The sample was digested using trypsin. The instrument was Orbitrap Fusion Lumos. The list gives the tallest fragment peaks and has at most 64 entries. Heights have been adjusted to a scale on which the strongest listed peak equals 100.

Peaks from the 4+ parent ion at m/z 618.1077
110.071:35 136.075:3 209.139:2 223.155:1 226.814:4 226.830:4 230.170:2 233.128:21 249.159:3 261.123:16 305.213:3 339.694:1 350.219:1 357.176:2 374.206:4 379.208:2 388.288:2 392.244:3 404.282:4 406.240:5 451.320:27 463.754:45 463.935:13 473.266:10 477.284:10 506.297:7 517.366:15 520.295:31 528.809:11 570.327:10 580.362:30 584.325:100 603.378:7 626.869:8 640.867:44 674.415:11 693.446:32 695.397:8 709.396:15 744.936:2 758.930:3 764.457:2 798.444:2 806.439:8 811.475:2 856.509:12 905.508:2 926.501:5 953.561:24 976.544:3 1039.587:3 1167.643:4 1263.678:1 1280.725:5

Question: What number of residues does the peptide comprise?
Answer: 16 residues in total.

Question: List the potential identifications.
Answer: (+304.21)-IGQAHDIQIHVPYLEK(+304.21)
Estimated probability: 0.99

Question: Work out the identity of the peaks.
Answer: imm(H) (110.071) | imm(Y) (136.075) | int(PY-28) (233.128) | int(PY) (261.123) | intact tag (305.213) | int(IHV) (350.219) | int(DIQ) (357.176) | int(PYL) (374.206) | int(QIH) (379.208) | b_5^2+ (406.240) | y_1 (451.320) | b_6^2+ (463.754) | b_10^3+ (473.266) | y_5^2+ (477.284) | b_7^2+ (520.295) | y_2 (580.362) | b_8^2+ (584.325) | b_3 (603.378) | b_9^2+ (640.867) | b_4 (674.415) | y_3 (693.446) | b_10^2+ (709.396) | b_11^2+ (758.930) | b_5 (811.475) | y_4 (856.509) | b_6 (926.501) | y_5 (953.561) | b_7 (1039.587) | b_8 (1167.643) | b_9 (1280.725)
Likely also present: (+304.21)-EIMQVALNQAK(+304.21) (3+), giving y_4 (764.457) | b_4 (806.439) | b_5 (905.508) | b_6 (976.544)